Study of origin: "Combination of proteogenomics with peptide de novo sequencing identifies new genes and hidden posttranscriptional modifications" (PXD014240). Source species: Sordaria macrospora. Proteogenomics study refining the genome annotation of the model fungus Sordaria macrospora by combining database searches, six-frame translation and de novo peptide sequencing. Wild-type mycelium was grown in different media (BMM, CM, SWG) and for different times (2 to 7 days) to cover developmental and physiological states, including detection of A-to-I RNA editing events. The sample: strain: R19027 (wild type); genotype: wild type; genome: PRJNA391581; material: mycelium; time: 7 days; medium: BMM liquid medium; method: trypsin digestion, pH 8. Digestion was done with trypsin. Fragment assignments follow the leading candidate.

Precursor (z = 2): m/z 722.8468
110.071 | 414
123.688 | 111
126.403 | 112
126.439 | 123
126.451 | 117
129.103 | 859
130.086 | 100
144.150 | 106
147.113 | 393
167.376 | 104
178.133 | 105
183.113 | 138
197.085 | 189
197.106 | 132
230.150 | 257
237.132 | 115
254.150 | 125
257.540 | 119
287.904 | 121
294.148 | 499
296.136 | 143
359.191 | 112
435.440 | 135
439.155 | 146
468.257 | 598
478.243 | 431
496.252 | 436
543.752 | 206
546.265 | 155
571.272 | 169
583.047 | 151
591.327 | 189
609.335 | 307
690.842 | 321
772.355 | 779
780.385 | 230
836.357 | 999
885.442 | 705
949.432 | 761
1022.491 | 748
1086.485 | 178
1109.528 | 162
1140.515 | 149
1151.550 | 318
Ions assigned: {"147.113": "y1 +K", "294.148": "y2 +M(ox)", "836.357": "y7", "949.432": "y8 +L", "1086.485": "y9 +H", "543.752": "y9++", "359.191": "b4", "496.252": "b5 +H", "609.335": "b6 +L", "780.385": "b8 +GN", "1022.491": "b10 +NQ", "1151.550": "b11 +E", "129.103": "y1-H2O", "130.086": "y1-NH3", "230.150": "y2-CH4SO", "772.355": "y7-CH4SO", "885.442": "y8-CH4SO", "1109.528": "y10-CH4SO", "183.113": "b2-H2O", "254.150": "b3-H2O", "478.243": "b5-H2O", "591.327": "b6-H2O", "468.257": "a5", "690.842": "prec-CH4SO++", "296.136": "internal-ASH", "110.071": "Imm-H"}
Candidate: LSASHLGNNQEM(ox)K, 99%
Modifications: oxidation on M12
Precursor error: +1.0 ppm
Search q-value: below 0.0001
Source protein: alcohol dehydrogenase (NADP(+)) (SMACR_03462, A0A8S8ZXN4)
Protein positions: 296-308
Organism: Sordaria macrospora
Measured neutral mass: 1443.679 Da